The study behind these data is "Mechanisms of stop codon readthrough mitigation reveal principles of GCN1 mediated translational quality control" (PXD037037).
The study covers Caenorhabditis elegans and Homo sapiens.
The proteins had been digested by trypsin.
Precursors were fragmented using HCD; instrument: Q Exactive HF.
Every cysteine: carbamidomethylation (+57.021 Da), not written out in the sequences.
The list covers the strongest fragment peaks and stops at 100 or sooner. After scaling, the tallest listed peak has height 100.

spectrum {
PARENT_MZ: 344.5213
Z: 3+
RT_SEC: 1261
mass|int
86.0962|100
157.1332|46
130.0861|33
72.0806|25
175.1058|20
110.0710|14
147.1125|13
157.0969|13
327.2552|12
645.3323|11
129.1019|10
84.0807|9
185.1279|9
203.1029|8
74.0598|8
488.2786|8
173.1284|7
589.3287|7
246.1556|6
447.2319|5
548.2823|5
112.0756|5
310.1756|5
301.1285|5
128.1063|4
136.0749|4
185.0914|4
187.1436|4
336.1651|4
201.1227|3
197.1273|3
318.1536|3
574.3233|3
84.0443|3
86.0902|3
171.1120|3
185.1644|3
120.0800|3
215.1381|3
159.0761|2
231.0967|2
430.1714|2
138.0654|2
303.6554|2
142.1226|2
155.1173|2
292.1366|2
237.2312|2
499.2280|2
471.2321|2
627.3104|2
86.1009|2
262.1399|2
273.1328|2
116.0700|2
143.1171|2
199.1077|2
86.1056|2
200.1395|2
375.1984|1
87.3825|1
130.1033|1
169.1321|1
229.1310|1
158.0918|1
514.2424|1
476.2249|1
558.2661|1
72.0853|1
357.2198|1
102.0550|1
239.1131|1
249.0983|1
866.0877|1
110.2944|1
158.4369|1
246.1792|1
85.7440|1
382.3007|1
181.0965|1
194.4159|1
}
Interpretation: ALTTPTHYK
Reliability: 99%
Modified residues: none; Monoisotopic mass: 1030.5447 Da; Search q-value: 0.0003; Protein match: Nuclear pore complex protein Nup98-Nup96 (NUP98, P52948); Protein's organism: Homo sapiens
Labelled peaks: 74.06 -> y(1)++; 84.08 -> immonium K-NH3; 86.10 -> immonium L/I; 110.07 -> immonium H; 129.10 -> y(1)-H2O; 130.09 -> y(1)-NH3; 130.10 -> y(1)-H2O isotope; 136.07 -> immonium Y; 147.11 -> y(1); 157.13 -> a(2); 171.11 -> int. TP-CO; 175.11 -> int. TT-CO; 181.10 -> int. TP-H2O; 185.09 -> int. TT-H2O; 185.13 -> b(2); 187.14 -> int. LT-CO; 197.13 -> int. LT-H2O; 199.11 -> int. TP; 203.10 -> int. TT; 215.14 -> int. LT; 239.11 -> int. TH; 273.13 -> int. HY-CO; 301.13 -> int. HY; 310.18 -> y(2); 318.15 -> int. PTH-H2O; 336.17 -> int. PTH; 447.23 -> y(3); 499.23 -> int. PTHY; 548.28 -> y(4); 645.33 -> y(5)